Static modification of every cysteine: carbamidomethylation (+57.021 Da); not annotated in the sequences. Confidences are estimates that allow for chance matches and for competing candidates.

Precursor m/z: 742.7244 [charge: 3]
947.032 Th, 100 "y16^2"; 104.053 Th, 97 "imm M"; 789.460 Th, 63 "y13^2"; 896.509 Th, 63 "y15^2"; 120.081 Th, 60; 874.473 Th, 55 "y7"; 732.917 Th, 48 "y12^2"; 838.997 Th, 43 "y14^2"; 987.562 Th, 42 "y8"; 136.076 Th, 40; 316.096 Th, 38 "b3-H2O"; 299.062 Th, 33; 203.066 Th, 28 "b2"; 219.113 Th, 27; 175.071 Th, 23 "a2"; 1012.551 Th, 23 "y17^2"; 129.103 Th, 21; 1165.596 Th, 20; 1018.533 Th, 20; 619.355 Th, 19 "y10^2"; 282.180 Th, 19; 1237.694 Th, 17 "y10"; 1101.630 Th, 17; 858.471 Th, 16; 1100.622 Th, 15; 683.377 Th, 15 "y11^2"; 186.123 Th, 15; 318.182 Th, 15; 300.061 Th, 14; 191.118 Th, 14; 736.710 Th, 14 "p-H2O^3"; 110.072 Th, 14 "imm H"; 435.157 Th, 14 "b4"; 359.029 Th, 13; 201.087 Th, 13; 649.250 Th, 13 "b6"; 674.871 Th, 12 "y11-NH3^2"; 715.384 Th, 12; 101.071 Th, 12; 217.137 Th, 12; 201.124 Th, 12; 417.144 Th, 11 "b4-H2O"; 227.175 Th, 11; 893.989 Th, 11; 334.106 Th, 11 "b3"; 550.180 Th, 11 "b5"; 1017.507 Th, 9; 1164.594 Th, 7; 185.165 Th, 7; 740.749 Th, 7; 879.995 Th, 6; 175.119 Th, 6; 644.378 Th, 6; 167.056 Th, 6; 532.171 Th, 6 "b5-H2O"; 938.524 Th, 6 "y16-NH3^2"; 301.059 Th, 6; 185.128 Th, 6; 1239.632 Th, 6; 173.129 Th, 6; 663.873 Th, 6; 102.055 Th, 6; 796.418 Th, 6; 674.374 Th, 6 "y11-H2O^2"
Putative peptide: DSMTDVIVQHLITEQ(+0.98)KVRI, high
Modified residues: deamidation on Q15; Intensity explained: 59%; Protein: Intraflagellar transport protein 122 homolog (IFT122, Q9HBG6); Position in protein: 367-385; Organism: Homo sapiens; Neutral mass: 2225.151 Da

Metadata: The specimen is from Homo sapiens. Sample details: strain: Jurkat; extract: K-GG peptide immunoprecipitation; method: SILAC triple labelling (light/medium/heavy), basic reversed-phase fractionation; fraction: basic reversed-phase fraction 2. Fragmented using HCD.